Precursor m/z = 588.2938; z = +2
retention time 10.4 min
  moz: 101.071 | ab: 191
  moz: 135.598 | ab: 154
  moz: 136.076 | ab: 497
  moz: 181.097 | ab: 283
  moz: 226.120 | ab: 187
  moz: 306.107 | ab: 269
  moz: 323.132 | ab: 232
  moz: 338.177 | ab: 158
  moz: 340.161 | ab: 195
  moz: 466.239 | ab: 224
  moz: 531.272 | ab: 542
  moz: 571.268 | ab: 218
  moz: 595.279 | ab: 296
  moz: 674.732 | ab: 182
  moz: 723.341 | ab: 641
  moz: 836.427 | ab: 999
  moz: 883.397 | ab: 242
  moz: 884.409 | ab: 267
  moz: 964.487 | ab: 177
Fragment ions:
immonium Q	101.07
immonium Y	136.08
int(PQ)	226.12
b3-NH3	323.13
y2	338.18
b3	340.16
y3	466.24
y8 2+	531.27
y4	595.28
y5	723.34
y6	836.43
y7	964.49
Best candidate: NPQLQEQYR
Match confidence: 99%
Next best: -
Monoisotopic mass: 1174.5731 Da
Explained intensity: 73%
Cleavages seen: 7 of 8
Protein match: 2,3-bisphosphoglycerate-dependent phosphoglycerate mutase (gpmA, A0A4P9CF67)
Species: Eubacterium maltosivorans
Order not shown by the fragments: Y8-R9

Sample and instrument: The sample material stems from Eubacterium maltosivorans. Eubacterium maltosivorans, a human gut bacterium, was grown on different quaternary amines (carnitine, choline, betaine) and a further condition to identify proteins such as trimethylamine methyltransferases and bacterial microcompartment proteins involved in their degradation. Each condition was done in two biological replicates and analysed by shotgun proteomics. Experimental condition: material: cells; medium: basal medium with 2.5 g/L peptone and 2.5 g/L yeast extract; treatment: carnitine; dose: 20 mM; time: late exponential phase. The proteins had been digested by trypsin. MS/MS on Orbitrap Exploris 480, fragmentation by HCD.